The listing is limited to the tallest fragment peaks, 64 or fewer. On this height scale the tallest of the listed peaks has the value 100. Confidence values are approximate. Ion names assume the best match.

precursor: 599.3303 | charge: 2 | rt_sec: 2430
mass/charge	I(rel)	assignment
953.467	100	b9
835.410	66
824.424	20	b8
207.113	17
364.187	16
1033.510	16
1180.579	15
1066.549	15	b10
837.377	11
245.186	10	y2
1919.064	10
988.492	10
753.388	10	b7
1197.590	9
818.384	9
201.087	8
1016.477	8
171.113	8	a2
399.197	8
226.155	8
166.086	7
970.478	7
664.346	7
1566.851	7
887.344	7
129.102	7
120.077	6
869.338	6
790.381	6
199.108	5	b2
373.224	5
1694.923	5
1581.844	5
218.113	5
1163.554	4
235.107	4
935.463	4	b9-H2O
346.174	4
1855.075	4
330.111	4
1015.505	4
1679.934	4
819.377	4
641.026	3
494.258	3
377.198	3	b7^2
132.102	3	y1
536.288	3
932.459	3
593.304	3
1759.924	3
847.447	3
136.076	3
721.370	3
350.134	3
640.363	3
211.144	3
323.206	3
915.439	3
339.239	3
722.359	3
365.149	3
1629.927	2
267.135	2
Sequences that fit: {"TPRPATEAELL": "99%"}
Modifications: none
Formula: C52H88N14O18
Monoisotopic mass: 1196.6401 Da
Precursor mass error: +5.0 ppm
Explained intensity: 32%
Bond coverage: 5 of 10
From protein: Protein deacetylase HDAC6 (HDAC6, Q9UBN7)
Location: 527-537
Taxon: Homo sapiens
Precursor neutral mass: 1196.646 Da
Order taken from the database: T1-P2, R3-E7

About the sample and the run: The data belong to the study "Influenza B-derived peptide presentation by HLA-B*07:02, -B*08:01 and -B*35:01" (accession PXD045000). Organism(s): Homo sapiens. The sample: strain: C1R.B*35:01; material: B-lymphoblastoid cells; genotype: transfected with HLA-B*35:01; treatment: uninfected; extract: HLA class I peptides immunopurified with W6/32 antibody; fraction: pool 7. Note that the peptides were measured with no protease digestion. These spectra were measured on Q Exactive.